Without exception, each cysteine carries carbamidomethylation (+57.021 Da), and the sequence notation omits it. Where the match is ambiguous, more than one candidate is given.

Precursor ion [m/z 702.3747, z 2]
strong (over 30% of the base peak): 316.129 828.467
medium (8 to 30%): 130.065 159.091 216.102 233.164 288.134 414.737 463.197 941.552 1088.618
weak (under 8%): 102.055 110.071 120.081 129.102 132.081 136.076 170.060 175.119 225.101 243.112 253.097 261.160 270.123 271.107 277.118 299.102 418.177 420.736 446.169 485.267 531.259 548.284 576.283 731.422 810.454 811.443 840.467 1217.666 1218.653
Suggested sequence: WEFIPSK[GG]NLR
Posterior probability: 99%
Modified residues: a diglycine remnant of ubiquitin on K7
Elemental formula: C65H98N18O17
Share of listed intensity explained: 82%
Backbone bonds with an ion: 6 of 9
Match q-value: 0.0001
Organism: Mus musculus
Stretches of unproven order: S6-L9
Peak identities: {"828.467": "y(6)", "316.129": "b(2)", "463.197": "b(3)", "1088.618": "y(8)", "159.091": "imm W", "414.737": "y(6)++", "941.552": "y(7)", "288.134": "a(2)", "233.164": "internal FI-CO", "120.081": "imm F", "1217.666": "y(9)", "811.443": "y(6)-NH3", "731.422": "y(5)", "277.118": "internal EF", "175.119": "y(1)", "548.284": "a(4)", "576.283": "b(4)", "810.454": "y(6)-H2O", "261.160": "internal FI", "102.055": "imm E"}

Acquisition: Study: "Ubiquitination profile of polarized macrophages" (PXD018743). Derived from Mus musculus. Sample details: material: macrophages; treatment: vehicle (PBS); extract: K-ε-GG ubiquitin remnant peptide enrichment. Enzyme: trypsin. Instrument and fragmentation method: Q Exactive, HCD.